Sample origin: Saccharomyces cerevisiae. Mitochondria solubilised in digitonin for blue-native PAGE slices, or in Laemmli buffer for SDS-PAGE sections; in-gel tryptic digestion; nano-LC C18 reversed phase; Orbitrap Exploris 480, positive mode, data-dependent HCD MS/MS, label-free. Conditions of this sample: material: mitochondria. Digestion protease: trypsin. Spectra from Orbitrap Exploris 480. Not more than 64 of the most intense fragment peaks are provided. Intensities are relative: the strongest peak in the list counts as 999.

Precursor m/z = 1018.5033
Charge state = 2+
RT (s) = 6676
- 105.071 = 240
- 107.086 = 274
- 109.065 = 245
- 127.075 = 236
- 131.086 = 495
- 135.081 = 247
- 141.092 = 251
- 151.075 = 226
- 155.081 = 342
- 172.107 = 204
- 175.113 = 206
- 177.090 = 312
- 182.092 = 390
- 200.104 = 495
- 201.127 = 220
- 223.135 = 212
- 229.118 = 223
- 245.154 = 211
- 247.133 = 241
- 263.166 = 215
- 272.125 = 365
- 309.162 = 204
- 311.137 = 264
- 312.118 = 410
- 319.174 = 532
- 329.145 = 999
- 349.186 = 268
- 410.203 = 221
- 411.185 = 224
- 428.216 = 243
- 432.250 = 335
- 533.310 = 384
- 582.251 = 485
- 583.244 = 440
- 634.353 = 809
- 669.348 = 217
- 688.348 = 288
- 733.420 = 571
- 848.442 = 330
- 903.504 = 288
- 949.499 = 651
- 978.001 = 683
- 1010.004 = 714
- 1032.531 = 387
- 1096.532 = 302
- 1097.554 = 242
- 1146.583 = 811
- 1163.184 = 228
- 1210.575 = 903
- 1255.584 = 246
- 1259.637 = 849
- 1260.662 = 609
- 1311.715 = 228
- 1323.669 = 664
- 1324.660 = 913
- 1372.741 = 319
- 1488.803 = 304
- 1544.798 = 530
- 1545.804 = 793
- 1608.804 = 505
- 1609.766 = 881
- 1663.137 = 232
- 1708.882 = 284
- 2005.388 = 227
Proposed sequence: QAEVGDILNM(ox)TDVTTLGSR 0.99
Formula: C83H142N24O33S
Calculated mass: 2034.9892 Da
Bond coverage: 13 of 18
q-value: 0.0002
Measured neutral mass: 2034.992 Da
Order not fixed by the main ion series: Q1-A2, G5-I7, G17-R19
Labelled peaks:
m/z 172.107: a2
m/z 182.092: b2-H2O
m/z 200.104: b2
m/z 229.118: internal-EV
m/z 272.125: internal-VGD
m/z 311.137: b3-H2O
m/z 312.118: b3-NH3
m/z 319.174: y3
m/z 329.145: b3
m/z 410.203: b4-H2O
m/z 411.185: b4-NH3
m/z 428.216: b4
m/z 432.250: y4
m/z 533.310: y5
m/z 582.251: b6-H2O
m/z 583.244: b6-NH3
m/z 634.353: y6
m/z 733.420: y7
m/z 848.442: y8
m/z 949.499: y9
m/z 1010.004: precursor-NH3^2
m/z 1032.531: y10-CH4SO
m/z 1096.532: y10
m/z 1146.583: y11-CH4SO
m/z 1210.575: y11
m/z 1323.669: y12
m/z 1372.741: y13-CH4SO
m/z 1544.798: y15-CH4SO
m/z 1545.804: y15-CH4SO 13C
m/z 1608.804: y15